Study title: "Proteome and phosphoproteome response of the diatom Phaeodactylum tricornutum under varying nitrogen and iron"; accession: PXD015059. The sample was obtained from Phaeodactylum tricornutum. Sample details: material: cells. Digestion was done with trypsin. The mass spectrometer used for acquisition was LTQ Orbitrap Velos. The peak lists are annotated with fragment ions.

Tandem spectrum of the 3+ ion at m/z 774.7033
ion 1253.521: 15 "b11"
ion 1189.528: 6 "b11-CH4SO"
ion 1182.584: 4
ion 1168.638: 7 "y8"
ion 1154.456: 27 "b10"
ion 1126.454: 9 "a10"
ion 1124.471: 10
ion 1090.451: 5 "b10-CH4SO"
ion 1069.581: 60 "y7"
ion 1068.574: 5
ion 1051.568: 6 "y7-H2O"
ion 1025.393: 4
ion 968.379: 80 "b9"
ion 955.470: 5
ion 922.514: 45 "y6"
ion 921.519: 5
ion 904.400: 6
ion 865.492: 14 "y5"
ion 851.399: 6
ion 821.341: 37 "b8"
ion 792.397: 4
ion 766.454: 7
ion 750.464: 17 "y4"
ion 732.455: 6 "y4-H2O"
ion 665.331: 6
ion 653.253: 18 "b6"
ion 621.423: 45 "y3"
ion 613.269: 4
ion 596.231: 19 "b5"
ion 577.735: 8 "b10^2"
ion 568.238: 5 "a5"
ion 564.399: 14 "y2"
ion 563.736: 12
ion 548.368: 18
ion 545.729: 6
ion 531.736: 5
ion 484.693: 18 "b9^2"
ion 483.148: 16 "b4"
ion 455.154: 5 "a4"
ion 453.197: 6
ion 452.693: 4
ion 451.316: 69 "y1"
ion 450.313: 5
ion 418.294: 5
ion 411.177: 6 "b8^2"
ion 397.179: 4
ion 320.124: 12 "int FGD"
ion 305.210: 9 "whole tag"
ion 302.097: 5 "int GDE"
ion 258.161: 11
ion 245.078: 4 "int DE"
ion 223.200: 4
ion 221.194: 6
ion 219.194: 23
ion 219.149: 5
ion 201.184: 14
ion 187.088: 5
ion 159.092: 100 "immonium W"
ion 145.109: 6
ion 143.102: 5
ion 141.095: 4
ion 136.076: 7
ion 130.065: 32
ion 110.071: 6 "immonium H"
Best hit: DDDHIGPAM(ox)WVFGDEGLK(itraq8)
Reliability: very high
Modifications: oxidation on M9 and an iTRAQ 8-plex tag on K18; Elemental formula: C96[13C]7H152N25[15N]O33S; Error: -2.6 ppm; Bond coverage: 13 of 17; Source protein: Iron starvation induced protein (ISIP1, B7GA90); Order not shown by the fragments: D1-H4, P7-A8